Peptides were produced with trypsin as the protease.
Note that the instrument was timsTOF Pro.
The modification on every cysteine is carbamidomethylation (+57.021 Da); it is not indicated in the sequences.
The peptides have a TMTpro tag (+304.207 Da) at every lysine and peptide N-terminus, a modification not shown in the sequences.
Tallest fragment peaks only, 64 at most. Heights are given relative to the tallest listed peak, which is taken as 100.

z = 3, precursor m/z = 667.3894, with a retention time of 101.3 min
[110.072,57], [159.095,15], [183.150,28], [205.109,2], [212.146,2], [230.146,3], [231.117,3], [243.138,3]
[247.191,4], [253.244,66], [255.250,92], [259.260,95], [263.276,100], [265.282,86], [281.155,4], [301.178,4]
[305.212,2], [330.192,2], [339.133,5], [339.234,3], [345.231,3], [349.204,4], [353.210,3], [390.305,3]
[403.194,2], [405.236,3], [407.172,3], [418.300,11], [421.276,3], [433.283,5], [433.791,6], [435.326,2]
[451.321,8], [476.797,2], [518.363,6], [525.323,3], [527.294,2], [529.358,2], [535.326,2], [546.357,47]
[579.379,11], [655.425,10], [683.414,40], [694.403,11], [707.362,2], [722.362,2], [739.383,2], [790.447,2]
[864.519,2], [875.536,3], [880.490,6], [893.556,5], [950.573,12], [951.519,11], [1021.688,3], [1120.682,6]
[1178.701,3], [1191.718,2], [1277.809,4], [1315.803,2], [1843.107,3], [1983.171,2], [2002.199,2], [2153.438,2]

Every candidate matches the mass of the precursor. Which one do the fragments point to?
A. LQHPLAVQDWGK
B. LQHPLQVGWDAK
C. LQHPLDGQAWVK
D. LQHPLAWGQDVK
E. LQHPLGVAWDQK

Answer E: LQHPLGVAWDQK.

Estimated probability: 0.99
Ions assigned:
110.072,immonium H
305.212,cleaved tag
390.305,a1
418.300,b1
451.321,y1
518.363,a2
525.323,b7(2+)
546.357,b2
579.379,y2
655.425,a3
683.414,b3
694.403,y3
875.536,b5-H2O
880.490,y4
893.556,b5
950.573,b6
951.519,y5
1120.682,b8